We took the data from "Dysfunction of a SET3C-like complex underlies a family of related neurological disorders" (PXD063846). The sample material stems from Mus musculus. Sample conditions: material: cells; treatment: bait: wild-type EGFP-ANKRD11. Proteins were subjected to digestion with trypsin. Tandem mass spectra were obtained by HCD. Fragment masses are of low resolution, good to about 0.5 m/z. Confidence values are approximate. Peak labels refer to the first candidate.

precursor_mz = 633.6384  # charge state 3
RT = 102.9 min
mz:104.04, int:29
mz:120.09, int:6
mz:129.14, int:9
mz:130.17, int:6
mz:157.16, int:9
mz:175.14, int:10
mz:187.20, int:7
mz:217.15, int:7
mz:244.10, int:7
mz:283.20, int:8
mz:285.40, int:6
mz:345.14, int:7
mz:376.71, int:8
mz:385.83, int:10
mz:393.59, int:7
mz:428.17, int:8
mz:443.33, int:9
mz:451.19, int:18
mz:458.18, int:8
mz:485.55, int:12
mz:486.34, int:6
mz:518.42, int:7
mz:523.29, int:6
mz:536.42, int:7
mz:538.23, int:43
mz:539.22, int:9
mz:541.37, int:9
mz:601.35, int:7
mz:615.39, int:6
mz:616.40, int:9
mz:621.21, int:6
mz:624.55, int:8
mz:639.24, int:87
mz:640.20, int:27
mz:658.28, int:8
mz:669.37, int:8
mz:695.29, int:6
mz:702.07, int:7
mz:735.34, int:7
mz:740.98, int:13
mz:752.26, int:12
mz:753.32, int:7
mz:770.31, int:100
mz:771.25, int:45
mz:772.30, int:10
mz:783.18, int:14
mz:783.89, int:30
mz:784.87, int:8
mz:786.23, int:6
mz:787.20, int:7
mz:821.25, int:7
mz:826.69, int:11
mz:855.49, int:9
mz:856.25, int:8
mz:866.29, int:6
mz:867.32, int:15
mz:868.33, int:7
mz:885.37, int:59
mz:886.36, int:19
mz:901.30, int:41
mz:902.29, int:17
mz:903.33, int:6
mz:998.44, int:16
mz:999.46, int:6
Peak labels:
- y6 or b7, 770.31
- y5, 639.24
- b8 or y15++, 885.37
- y4, 538.23
- y7, 901.30
- y14-H2O++, 783.89
- M immonium, 104.04
- y5 iso1, 640.20
- y3, 451.19
- y7 iso1, 902.29
- b9, 998.44
- b8-H2O, 867.32
- y6-H2O or b7-H2O, 752.26
- b7++ or y6++, 385.83
- y1, 175.14
- y4 iso1, 539.22
- b8++, 443.33
- y1-H2O, 157.16
- b4, 541.37
- b3, 428.17
- b6-H2O, 695.29
- F immonium, 120.09
- y5-H2O, 621.21
- b9 iso1, 999.46
- b4-H2O, 523.29
Plausible peptides:
1. EK(+57.02)LLGDGDLMMTSFER [toss-up, 55%]
2. E(+57.02)KLLGDGDLMMTSFER [long shot, 10%]
3. (+57.02)-EKLLGDGDLMMTSFER [long shot, 5%]
The doubt is over which residue is modified.
Neutral mass: 1897.893 Da